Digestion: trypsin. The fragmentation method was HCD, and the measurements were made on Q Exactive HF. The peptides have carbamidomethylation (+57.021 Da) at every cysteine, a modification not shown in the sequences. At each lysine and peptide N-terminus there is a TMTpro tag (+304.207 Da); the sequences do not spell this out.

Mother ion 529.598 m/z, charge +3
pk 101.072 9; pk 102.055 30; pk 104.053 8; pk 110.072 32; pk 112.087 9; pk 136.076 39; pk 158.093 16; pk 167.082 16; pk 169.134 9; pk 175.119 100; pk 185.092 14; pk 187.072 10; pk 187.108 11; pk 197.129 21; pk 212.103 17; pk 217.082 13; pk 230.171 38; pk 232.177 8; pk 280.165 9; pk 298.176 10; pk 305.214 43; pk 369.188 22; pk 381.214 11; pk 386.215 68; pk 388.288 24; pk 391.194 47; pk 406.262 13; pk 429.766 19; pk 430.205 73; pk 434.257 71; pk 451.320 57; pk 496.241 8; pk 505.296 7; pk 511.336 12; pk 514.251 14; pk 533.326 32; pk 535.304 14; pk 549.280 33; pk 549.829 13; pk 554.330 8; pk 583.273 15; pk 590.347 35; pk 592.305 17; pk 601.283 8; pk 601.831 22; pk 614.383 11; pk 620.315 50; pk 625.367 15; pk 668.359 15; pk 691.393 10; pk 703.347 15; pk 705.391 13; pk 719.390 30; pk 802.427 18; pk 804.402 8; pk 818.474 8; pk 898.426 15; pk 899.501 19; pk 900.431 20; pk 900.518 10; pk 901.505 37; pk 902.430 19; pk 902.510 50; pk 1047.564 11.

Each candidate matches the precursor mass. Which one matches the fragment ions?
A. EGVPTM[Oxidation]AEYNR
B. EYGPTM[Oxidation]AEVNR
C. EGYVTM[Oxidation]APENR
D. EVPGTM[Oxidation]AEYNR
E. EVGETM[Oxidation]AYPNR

Option E, EVGETM[Oxidation]AYPNR. Matched b and y fragment ions: 3 for A, 2 for B, 2 for C, 3 for D and 8 for E.

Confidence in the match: confident
Assigned peaks: 102.055 is immonium E | 104.053 is immonium M | 112.087 is immonium R-NH3 | 136.076 is immonium Y | 158.093 is y1-NH3 | 175.119 is y1 | 305.214 is tag ion | 369.188 is y3-NH3 | 386.215 is y3 | 406.262 is a1 | 434.257 is b1 | 533.326 is b2 | 549.280 is y4 | 590.347 is b3 | 620.315 is y5 | 691.393 is a4 | 719.390 is b4 | 802.427 is b5-H2O | 804.402 is y7-CH4SO